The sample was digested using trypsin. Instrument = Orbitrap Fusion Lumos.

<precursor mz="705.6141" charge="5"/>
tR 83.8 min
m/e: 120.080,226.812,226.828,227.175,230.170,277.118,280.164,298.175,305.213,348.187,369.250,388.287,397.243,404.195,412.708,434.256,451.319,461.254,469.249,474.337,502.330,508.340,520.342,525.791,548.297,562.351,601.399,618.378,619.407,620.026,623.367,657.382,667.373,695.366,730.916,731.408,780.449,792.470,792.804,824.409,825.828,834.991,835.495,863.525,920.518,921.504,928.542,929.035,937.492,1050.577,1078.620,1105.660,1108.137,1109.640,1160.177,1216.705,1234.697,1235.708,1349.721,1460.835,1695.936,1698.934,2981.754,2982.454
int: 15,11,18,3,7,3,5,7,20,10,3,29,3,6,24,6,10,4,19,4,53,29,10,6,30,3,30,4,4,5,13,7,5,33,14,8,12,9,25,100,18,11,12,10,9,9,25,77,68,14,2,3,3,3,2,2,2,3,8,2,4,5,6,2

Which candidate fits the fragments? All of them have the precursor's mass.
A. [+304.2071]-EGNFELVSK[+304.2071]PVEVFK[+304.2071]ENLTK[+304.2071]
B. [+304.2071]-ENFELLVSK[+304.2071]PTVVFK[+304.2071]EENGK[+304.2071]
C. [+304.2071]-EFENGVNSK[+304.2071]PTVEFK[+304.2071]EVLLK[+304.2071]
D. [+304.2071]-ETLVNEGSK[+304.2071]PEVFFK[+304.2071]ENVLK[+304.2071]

B ([+304.2071]-ENFELLVSK[+304.2071]PTVVFK[+304.2071]EENGK[+304.2071]).

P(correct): 99%
Assignments:
* 824.409 = b4
* 937.492 = b5
* 695.366 = b3
* 601.399 = internal VSK[+304.2071]-H2O
* 548.297 = b2
* 508.340 = y2
* 928.542 = y11++
* 305.213 = whole tag
* 120.080 = immonium F
* 1050.577 = b6
* 835.495 = b9++ M+1
* 834.991 = b9++
* 451.319 = y1
* 792.470 = y13+++
* 298.175 = internal PTV
* 434.256 = b1
* 280.164 = internal PTV-H2O
* 667.373 = a3
* 619.407 = internal VSK[+304.2071]
* 397.243 = internal PTVV